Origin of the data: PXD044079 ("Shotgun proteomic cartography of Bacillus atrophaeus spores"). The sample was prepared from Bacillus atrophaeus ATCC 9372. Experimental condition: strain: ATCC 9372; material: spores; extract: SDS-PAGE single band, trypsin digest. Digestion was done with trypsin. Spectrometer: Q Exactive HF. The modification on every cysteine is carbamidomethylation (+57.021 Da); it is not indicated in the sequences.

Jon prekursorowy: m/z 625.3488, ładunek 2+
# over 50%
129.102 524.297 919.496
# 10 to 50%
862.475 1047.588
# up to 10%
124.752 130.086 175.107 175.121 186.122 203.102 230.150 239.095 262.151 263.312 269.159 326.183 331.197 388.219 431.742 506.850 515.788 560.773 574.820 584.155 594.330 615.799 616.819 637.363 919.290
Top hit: TTKGPQIYVSR
Est. probability: 0.99
Also possible: none close
PTMs: none
Calculated monoisotopic mass: 1248.6826 Da
Measured neutral mass: 1248.683 Da
Order not fixed by the main ion series: P5-Q6, I7-V9
Marked peaks: {"175.107": "a2", "175.121": "y1", "186.122": "internal KG", "203.102": "b2", "230.150": "internal TK", "262.151": "y2", "331.197": "b3", "388.219": "b4", "431.742": "y7^2", "515.788": "y9-NH3^2", "524.297": "y9^2", "574.820": "y10^2", "637.363": "y5", "862.475": "y7", "919.496": "y8", "1047.588": "y9"}